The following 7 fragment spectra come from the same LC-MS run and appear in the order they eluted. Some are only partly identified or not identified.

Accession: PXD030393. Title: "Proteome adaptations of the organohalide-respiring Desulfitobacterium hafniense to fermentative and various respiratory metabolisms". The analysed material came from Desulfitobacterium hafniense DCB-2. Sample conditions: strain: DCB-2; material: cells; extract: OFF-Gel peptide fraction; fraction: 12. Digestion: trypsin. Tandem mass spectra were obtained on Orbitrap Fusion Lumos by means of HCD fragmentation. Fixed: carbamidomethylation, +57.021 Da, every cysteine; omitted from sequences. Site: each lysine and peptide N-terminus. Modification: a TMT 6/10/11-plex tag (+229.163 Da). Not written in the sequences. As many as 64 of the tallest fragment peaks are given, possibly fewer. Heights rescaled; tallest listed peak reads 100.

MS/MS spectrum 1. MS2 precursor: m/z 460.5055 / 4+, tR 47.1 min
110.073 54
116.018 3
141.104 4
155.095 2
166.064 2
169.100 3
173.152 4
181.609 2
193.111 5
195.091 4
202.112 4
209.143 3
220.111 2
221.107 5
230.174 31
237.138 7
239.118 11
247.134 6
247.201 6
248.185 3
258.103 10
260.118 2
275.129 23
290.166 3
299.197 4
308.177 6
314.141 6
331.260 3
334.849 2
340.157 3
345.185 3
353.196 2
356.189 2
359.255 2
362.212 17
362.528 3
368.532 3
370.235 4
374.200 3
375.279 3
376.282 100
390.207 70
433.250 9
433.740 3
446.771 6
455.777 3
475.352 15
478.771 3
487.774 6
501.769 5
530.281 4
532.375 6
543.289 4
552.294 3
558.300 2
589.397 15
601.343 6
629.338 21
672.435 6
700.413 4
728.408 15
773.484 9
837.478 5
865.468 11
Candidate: CAPAVHHTM(+15.99)GGVK [0.99]
Labelled peaks:
110.073 54 immonium H
116.018 3 n/a
141.104 4 internal-AP-CO
155.095 2 n/a
166.064 2 n/a
169.100 3 internal-AP
173.152 4 n/a
181.609 2 n/a
193.111 5 n/a
195.091 4 n/a
202.112 4 n/a
209.143 3 internal-VH-CO
220.111 2 n/a
221.107 5 internal-HT-H2O
230.174 31 cleaved tag
237.138 7 internal-VH
239.118 11 internal-HT
247.134 6 internal-HH-CO
247.201 6 n/a
248.185 3 n/a
258.103 10 n/a
260.118 2 n/a
275.129 23 internal-HH
290.166 3 n/a
299.197 4 n/a
308.177 6 internal-AVH
314.141 6 n/a
331.260 3 n/a
334.849 2 b7(3+)
340.157 3 n/a
345.185 3 n/a
353.196 2 n/a
356.189 2 n/a
359.255 2 y1-NH3
362.212 17 a1
362.528 3 n/a
368.532 3 b8(3+)
370.235 4 n/a
374.200 3 internal-VHH
375.279 3 n/a
376.282 100 y1
390.207 70 b1
433.250 9 a2
433.740 3 n/a
446.771 6 n/a
455.777 3 y7-CH4SO(2+)
475.352 15 y2
478.771 3 y7-H2O(2+)
487.774 6 y7(2+)
501.769 5 b7(2+)
530.281 4 n/a
532.375 6 y3
543.289 4 b8-H2O(2+)
552.294 3 b8(2+)
558.300 2 b3
589.397 15 y4
601.343 6 a4
629.338 21 b4
672.435 6 y5-CH4SO
700.413 4 a5
728.408 15 b5
773.484 9 y6-CH4SO
837.478 5 y6
865.468 11 b6

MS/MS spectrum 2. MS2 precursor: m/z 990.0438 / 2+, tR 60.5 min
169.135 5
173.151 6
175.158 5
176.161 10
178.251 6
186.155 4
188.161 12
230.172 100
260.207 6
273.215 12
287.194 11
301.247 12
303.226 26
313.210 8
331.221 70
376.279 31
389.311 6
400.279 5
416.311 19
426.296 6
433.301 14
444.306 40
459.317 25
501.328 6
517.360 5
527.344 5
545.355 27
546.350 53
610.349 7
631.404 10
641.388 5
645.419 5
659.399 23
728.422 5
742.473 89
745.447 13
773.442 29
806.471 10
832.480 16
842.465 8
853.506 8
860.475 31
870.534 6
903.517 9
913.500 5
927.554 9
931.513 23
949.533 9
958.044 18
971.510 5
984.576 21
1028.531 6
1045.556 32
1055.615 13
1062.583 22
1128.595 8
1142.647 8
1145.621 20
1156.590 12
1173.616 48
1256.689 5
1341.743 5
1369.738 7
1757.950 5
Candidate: TITNNSAGGQPVSM(+15.99)K [0.99]
Labelled peaks:
169.135 5 n/a
173.151 6 n/a
175.158 5 n/a
176.161 10 n/a
178.251 6 n/a
186.155 4 n/a
188.161 12 n/a
230.172 100 cleaved tag
260.207 6 n/a
273.215 12 n/a
287.194 11 n/a
301.247 12 n/a
303.226 26 a1
313.210 8 n/a
331.221 70 b1
376.279 31 y1
389.311 6 n/a
400.279 5 n/a
416.311 19 a2
426.296 6 b2-H2O
433.301 14 n/a
444.306 40 b2
459.317 25 y2-CH4SO
501.328 6 n/a
517.360 5 a3
527.344 5 b3-H2O
545.355 27 b3
546.350 53 y3-CH4SO
610.349 7 y3
631.404 10 a4
641.388 5 b4-H2O
645.419 5 y4-CH4SO
659.399 23 b4
728.422 5 n/a
742.473 89 y5-CH4SO
745.447 13 a5
773.442 29 b5
806.471 10 y5
832.480 16 a6
842.465 8 b6-H2O
853.506 8 n/a
860.475 31 b6
870.534 6 y6-CH4SO
903.517 9 a7
913.500 5 b7-H2O
927.554 9 y7-CH4SO
931.513 23 b7
949.533 9 n/a
958.044 18 parent-CH4SO(2+)
971.510 5 b8-NH3
984.576 21 y8-CH4SO
1028.531 6 b9-NH3
1045.556 32 b9
1055.615 13 y9-CH4SO
1062.583 22 n/a
1128.595 8 n/a
1142.647 8 y10-CH4SO
1145.621 20 a10
1156.590 12 b10-NH3
1173.616 48 b10
1256.689 5 y11-CH4SO
1341.743 5 a12
1369.738 7 b12
1757.950 5 n/a

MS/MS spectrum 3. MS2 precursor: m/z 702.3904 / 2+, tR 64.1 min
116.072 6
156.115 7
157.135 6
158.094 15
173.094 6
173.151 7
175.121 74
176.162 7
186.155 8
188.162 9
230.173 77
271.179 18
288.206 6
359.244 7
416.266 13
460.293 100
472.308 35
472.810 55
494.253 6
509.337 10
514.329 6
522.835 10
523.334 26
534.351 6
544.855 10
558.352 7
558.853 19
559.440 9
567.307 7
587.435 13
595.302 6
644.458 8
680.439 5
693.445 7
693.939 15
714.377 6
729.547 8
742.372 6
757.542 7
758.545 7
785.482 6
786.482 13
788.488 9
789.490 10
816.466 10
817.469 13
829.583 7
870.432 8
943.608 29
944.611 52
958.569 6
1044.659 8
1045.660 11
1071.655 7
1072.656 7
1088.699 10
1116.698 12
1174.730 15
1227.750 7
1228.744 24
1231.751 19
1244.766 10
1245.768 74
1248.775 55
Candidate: TM(+31.99)TFQTGK [0.35]
Labelled peaks:
116.072 6 n/a
156.115 7 n/a
157.135 6 n/a
158.094 15 n/a
173.094 6 n/a
173.151 7 n/a
175.121 74 n/a
176.162 7 n/a
186.155 8 n/a
188.162 9 n/a
230.173 77 cleaved tag
271.179 18 n/a
288.206 6 n/a
359.244 7 n/a
416.266 13 n/a
460.293 100 n/a
472.308 35 n/a
472.810 55 n/a
494.253 6 b2
509.337 10 n/a
514.329 6 n/a
522.835 10 n/a
523.334 26 n/a
534.351 6 y3
544.855 10 n/a
558.352 7 n/a
558.853 19 n/a
559.440 9 n/a
567.307 7 a3
587.435 13 n/a
595.302 6 b3
644.458 8 n/a
680.439 5 n/a
693.445 7 n/a
693.939 15 n/a
714.377 6 a4
729.547 8 n/a
742.372 6 b4
757.542 7 n/a
758.545 7 n/a
785.482 6 n/a
786.482 13 n/a
788.488 9 n/a
789.490 10 n/a
816.466 10 n/a
817.469 13 n/a
829.583 7 n/a
870.432 8 b5
943.608 29 n/a
944.611 52 n/a
958.569 6 n/a
1044.659 8 n/a
1045.660 11 n/a
1071.655 7 n/a
1072.656 7 n/a
1088.699 10 n/a
1116.698 12 n/a
1174.730 15 n/a
1227.750 7 n/a
1228.744 24 n/a
1231.751 19 n/a
1244.766 10 n/a
1245.768 74 n/a
1248.775 55 n/a

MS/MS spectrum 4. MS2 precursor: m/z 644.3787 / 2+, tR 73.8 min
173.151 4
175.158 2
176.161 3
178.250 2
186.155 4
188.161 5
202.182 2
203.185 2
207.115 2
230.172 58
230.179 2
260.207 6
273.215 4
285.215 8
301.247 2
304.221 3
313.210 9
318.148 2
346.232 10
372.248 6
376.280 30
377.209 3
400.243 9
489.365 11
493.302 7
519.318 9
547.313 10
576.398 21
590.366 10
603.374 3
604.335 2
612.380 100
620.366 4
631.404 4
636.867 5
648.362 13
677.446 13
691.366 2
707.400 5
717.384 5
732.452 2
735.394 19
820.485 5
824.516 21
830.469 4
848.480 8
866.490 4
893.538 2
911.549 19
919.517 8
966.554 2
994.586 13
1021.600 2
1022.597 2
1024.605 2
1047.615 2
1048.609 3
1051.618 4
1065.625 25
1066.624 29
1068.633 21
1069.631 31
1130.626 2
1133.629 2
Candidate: M(+15.99)SFTSIK [0.99]
Labelled peaks:
173.151 4 n/a
175.158 2 n/a
176.161 3 n/a
178.250 2 n/a
186.155 4 n/a
188.161 5 n/a
202.182 2 n/a
203.185 2 n/a
207.115 2 n/a
230.172 58 cleaved tag
230.179 2 n/a
260.207 6 n/a
273.215 4 n/a
285.215 8 n/a
301.247 2 n/a
304.221 3 n/a
313.210 9 n/a
318.148 2 n/a
346.232 10 n/a
372.248 6 n/a
376.280 30 y1
377.209 3 b1
400.243 9 b2-CH4SO
489.365 11 y2
493.302 7 n/a
519.318 9 n/a
547.313 10 b3-CH4SO
576.398 21 y3
590.366 10 n/a
603.374 3 n/a
604.335 2 n/a
612.380 100 parent-CH4SO(2+)
620.366 4 n/a
631.404 4 n/a
636.867 5 n/a
648.362 13 b4-CH4SO
677.446 13 y4
691.366 2 n/a
707.400 5 n/a
717.384 5 n/a
732.452 2 n/a
735.394 19 b5-CH4SO
820.485 5 n/a
824.516 21 y5
830.469 4 n/a
848.480 8 b6-CH4SO
866.490 4 n/a
893.538 2 y6-H2O
911.549 19 y6
919.517 8 n/a
966.554 2 n/a
994.586 13 n/a
1021.600 2 n/a
1022.597 2 n/a
1024.605 2 n/a
1047.615 2 n/a
1048.609 3 n/a
1051.618 4 n/a
1065.625 25 n/a
1066.624 29 n/a
1068.633 21 n/a
1069.631 31 n/a
1130.626 2 n/a
1133.629 2 n/a

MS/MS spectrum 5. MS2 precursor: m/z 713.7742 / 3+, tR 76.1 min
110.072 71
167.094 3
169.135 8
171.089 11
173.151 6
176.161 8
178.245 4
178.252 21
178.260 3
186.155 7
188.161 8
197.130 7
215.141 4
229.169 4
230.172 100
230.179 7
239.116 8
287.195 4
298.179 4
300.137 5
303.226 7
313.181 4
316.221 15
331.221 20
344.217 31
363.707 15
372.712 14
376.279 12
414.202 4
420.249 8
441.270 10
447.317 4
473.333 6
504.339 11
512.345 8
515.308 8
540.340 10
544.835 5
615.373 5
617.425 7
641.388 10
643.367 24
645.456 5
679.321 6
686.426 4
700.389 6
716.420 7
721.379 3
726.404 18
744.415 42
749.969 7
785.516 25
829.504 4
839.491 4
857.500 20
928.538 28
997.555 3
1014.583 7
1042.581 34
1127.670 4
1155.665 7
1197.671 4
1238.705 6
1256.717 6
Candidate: NPVTPW(+15.99)GKPALGAK [0.45]; or NPVTP(+15.99)WGKPALGAK [0.25]
Labelled peaks for the leading candidate:
110.072 71 n/a
167.094 3 n/a
169.135 8 n/a
171.089 11 n/a
173.151 6 n/a
176.161 8 n/a
178.245 4 n/a
178.252 21 n/a
178.260 3 n/a
186.155 7 n/a
188.161 8 n/a
197.130 7 n/a
215.141 4 n/a
229.169 4 n/a
230.172 100 cleaved tag
230.179 7 n/a
239.116 8 n/a
287.195 4 n/a
298.179 4 n/a
300.137 5 n/a
303.226 7 n/a
313.181 4 n/a
316.221 15 a1
331.221 20 n/a
344.217 31 b1
363.707 15 n/a
372.712 14 n/a
376.279 12 y1
414.202 4 n/a
420.249 8 n/a
441.270 10 b2
447.317 4 y2
473.333 6 n/a
504.339 11 y3
512.345 8 a3
515.308 8 n/a
540.340 10 b3
544.835 5 n/a
615.373 5 n/a
617.425 7 y4
641.388 10 b4
643.367 24 n/a
645.456 5 n/a
679.321 6 n/a
686.426 4 n/a
700.389 6 n/a
716.420 7 n/a
721.379 3 n/a
726.404 18 n/a
744.415 42 n/a
749.969 7 y10(2+)
785.516 25 y6
829.504 4 n/a
839.491 4 n/a
857.500 20 n/a
928.538 28 n/a
997.555 3 n/a
1014.583 7 n/a
1042.581 34 n/a
1127.670 4 n/a
1155.665 7 n/a
1197.671 4 n/a
1238.705 6 n/a
1256.717 6 n/a

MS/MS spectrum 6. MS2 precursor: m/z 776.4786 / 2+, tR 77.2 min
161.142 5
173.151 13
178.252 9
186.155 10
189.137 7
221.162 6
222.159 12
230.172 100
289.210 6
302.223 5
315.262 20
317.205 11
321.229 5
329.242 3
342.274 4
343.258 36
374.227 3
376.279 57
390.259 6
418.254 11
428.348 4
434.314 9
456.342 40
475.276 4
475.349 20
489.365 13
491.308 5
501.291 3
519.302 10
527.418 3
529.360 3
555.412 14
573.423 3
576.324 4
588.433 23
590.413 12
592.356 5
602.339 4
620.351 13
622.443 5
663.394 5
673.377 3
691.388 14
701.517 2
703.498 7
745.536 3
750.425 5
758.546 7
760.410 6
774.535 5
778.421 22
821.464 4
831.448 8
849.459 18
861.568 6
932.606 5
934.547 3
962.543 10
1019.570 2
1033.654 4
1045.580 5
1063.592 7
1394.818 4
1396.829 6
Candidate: STTTASALTLK [0.99]
Labelled peaks:
161.142 5 n/a
173.151 13 n/a
178.252 9 n/a
186.155 10 n/a
189.137 7 n/a
221.162 6 n/a
222.159 12 n/a
230.172 100 cleaved tag
289.210 6 a1
302.223 5 n/a
315.262 20 n/a
317.205 11 b1
321.229 5 n/a
329.242 3 n/a
342.274 4 n/a
343.258 36 n/a
374.227 3 n/a
376.279 57 y1
390.259 6 a2
418.254 11 b2
428.348 4 n/a
434.314 9 n/a
456.342 40 n/a
475.276 4 n/a
475.349 20 n/a
489.365 13 y2
491.308 5 a3
501.291 3 b3-H2O
519.302 10 b3
527.418 3 n/a
529.360 3 n/a
555.412 14 n/a
573.423 3 n/a
576.324 4 n/a
588.433 23 n/a
590.413 12 y3
592.356 5 a4
602.339 4 b4-H2O
620.351 13 b4
622.443 5 n/a
663.394 5 a5
673.377 3 b5-H2O
691.388 14 b5
701.517 2 n/a
703.498 7 y4
745.536 3 n/a
750.425 5 a6
758.546 7 n/a
760.410 6 b6-H2O
774.535 5 y5
778.421 22 b6
821.464 4 a7
831.448 8 b7-H2O
849.459 18 b7
861.568 6 y6
932.606 5 y7
934.547 3 a8
962.543 10 b8
1019.570 2 n/a
1033.654 4 y8
1045.580 5 b9-H2O
1063.592 7 b9
1394.818 4 n/a
1396.829 6 n/a

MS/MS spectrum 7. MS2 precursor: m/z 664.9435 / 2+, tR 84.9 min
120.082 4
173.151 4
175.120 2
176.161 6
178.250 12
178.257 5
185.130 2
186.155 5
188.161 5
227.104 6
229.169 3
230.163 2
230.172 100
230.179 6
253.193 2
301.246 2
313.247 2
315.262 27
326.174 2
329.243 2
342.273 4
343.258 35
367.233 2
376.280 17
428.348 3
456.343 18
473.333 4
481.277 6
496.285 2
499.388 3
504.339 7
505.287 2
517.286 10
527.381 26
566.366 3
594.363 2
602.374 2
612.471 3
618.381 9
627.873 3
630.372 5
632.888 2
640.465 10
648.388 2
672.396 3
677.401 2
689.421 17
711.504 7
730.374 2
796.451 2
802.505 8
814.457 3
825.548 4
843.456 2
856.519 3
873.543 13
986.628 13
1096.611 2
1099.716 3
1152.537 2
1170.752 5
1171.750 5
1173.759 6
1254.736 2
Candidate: IIAIANQK [0.99]
Labelled peaks:
120.082 4 n/a
173.151 4 n/a
175.120 2 n/a
176.161 6 n/a
178.250 12 n/a
178.257 5 n/a
185.130 2 internal-IA
186.155 5 n/a
188.161 5 n/a
227.104 6 n/a
229.169 3 n/a
230.163 2 n/a
230.172 100 cleaved tag
230.179 6 n/a
253.193 2 n/a
301.246 2 n/a
313.247 2 n/a
315.262 27 a1
326.174 2 n/a
329.243 2 n/a
342.273 4 n/a
343.258 35 b1
367.233 2 n/a
376.280 17 y1
428.348 3 a2
456.343 18 b2
473.333 4 n/a
481.277 6 n/a
496.285 2 n/a
499.388 3 a3
504.339 7 y2
505.287 2 n/a
517.286 10 n/a
527.381 26 b3
566.366 3 n/a
594.363 2 n/a
602.374 2 n/a
612.471 3 a4
618.381 9 y3
627.873 3 n/a
630.372 5 n/a
632.888 2 n/a
640.465 10 b4
648.388 2 n/a
672.396 3 y4-NH3
677.401 2 n/a
689.421 17 y4
711.504 7 b5
730.374 2 n/a
796.451 2 n/a
802.505 8 y5
814.457 3 n/a
825.548 4 b6
843.456 2 n/a
856.519 3 y6-NH3
873.543 13 y6
986.628 13 y7
1096.611 2 n/a
1099.716 3 n/a
1152.537 2 n/a
1170.752 5 n/a
1171.750 5 n/a
1173.759 6 n/a
1254.736 2 n/a